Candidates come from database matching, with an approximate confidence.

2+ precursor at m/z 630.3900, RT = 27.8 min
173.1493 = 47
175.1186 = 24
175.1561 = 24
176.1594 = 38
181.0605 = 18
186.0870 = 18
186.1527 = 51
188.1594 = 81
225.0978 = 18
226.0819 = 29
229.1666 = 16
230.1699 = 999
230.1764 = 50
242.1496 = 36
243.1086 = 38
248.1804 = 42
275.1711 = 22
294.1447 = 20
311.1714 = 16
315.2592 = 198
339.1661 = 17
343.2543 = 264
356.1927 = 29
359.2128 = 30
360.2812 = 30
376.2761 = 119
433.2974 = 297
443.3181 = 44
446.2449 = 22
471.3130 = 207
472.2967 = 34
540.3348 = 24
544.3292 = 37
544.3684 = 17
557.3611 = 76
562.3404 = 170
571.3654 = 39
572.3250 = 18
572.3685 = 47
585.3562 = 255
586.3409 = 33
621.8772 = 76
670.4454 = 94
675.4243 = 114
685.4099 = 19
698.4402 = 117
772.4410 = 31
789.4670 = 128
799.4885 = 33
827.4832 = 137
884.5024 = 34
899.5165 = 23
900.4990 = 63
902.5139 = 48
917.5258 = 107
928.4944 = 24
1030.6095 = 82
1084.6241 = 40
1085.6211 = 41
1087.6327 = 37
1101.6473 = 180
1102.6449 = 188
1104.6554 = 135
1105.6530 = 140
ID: [+229.1629]-LQNLEGK[+229.1629]
ID confidence: very strong
Close rivals: n/a
Mods: a TMT 6/10/11-plex tag on the N-terminus and a TMT 6/10/11-plex tag on K7
Calculated monoisotopic mass: 1258.7651 Da
Precursor mass error: +0.3 ppm
Explained intensity: 67%
Bond coverage: 6 of 6
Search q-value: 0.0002
Neutral mass: 1258.765 Da
Order not shown by the fragments: none
Explained peaks: 230.1699 -> cleaved tag | 433.2974 -> y2 | 343.2543 -> b1 | 585.3562 -> b3 | 471.3130 -> b2 | 315.2592 -> a1 | 562.3404 -> y3 | 827.4832 -> b5 | 789.4670 -> y5 | 376.2761 -> y1 | 698.4402 -> b4 | 675.4243 -> y4 | 917.5258 -> y6 | 670.4454 -> a4 | 557.3611 -> a3 | 621.8772 -> precursor-NH3++ | 900.4990 -> y6-NH3 | 443.3181 -> a2 | 243.1086 -> int(QN) | 544.3292 -> y3-H2O | 884.5024 -> b6 | 799.4885 -> a5 | 772.4410 -> y5-NH3 | 356.1927 -> int(QNL) | 899.5165 -> y6-H2O

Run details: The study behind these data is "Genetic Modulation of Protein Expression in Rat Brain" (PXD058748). The sample under study is from Rattus norvegicus. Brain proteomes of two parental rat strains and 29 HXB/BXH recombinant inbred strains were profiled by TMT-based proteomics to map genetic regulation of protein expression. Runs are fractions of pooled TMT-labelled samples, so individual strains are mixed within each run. Enzymatic digestion was performed using trypsin. Recorded with HCD fragmentation (instrument: Orbitrap Fusion).